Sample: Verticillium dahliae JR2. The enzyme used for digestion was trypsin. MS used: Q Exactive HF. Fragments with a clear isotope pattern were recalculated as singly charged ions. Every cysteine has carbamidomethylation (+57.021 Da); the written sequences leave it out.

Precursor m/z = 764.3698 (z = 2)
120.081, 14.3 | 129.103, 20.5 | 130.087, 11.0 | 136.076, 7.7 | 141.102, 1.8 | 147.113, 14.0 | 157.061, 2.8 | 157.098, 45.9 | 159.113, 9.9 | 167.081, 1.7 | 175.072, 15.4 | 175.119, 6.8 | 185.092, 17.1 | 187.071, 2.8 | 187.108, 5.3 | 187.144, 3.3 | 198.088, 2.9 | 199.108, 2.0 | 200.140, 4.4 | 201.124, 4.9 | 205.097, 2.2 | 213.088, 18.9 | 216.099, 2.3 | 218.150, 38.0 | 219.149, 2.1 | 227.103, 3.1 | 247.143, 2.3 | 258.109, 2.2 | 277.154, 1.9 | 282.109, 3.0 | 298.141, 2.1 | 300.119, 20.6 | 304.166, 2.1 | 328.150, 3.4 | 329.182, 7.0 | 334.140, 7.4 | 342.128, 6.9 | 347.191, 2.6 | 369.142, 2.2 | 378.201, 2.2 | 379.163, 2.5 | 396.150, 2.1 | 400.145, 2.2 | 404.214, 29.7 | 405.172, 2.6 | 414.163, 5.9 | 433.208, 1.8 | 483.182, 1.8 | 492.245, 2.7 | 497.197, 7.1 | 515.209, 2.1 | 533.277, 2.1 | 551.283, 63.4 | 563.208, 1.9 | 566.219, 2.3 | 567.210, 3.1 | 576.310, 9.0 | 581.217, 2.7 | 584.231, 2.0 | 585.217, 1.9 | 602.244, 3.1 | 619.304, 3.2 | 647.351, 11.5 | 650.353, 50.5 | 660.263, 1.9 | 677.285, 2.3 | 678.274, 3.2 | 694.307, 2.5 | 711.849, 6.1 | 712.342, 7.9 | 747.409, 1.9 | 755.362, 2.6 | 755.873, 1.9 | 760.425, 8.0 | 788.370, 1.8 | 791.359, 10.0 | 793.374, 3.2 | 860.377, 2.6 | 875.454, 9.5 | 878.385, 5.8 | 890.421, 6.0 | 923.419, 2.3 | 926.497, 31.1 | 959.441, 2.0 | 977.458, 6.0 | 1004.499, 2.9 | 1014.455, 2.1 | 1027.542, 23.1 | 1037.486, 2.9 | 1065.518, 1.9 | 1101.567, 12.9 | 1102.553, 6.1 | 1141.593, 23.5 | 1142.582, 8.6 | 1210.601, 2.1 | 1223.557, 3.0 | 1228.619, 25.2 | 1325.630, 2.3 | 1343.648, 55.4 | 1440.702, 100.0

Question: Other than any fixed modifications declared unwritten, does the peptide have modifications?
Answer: Yes. Modification(s): deamidation on N3.

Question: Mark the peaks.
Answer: 120.08 Imm-F; 129.10 y1-H2O+; 130.09 y1-NH3+; 136.08 Imm-Y; 147.11 y1+; 157.10 a2+; 167.08 b2-H2O+; 185.09 b2+; 187.07 internal GE; 198.09 internal NT-H2O; 200.14 y2-H2O+; 201.12 y2-NH3+; 205.10 internal FG; 213.09 internal PN(deam); 216.10 internal NT; 218.15 y2+; 219.15 internal VF-CO; 247.14 internal VF; 258.11 internal GEA; 277.15 internal YI; 282.11 b3-H2O+; 300.12 b3+; 304.17 internal VFG; 329.18 y3-H2O+; 334.14 internal FGE; 347.19 y3+; 369.14 b4-H2O+; 378.20 internal TYI; 379.16 internal NTY; 404.21 y4+; 414.16 internal PN(deam)SN; 433.21 internal VFGE; 483.18 b5-H2O+; 492.25 internal NTYI; 515.21 internal PN(deam)SNT; 533.28 y5-H2O+; 551.28 y5+; 584.23 b6-H2O+; 585.22 b6-NH3+; 602.24 b6+; 650.35 y6+; 678.27 internal PN(deam)SNTY; 711.85 y13-H2O++; 712.34 y13-NH3++; 755.36 prec-H2O++; 860.38 b8-H2O+; 878.39 b8+; 926.50 y8+; 959.44 b9-H2O+; 977.46 b9+; 1027.54 y9+; 1141.59 y10+; 1210.60 y11-H2O+; 1228.62 y11+; 1325.63 y12-H2O+; 1343.65 y12+; 1440.70 y13+

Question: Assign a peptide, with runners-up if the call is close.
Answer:
1. SPN(deam)SNTYIVFGEAK 99%

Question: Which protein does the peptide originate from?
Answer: Nascent polypeptide-associated complex subunit alpha (VDGE_02506, A0A2J8E1S8), residues 135 to 148; it is shared, with other genes numbering 1.

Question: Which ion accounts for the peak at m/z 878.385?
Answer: What appears at m/z 878.385 is b8+, namely the first 8 residues (SPNSNTYI), charge 1+.

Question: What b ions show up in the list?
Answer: b2, b3, b6, b8 and b9.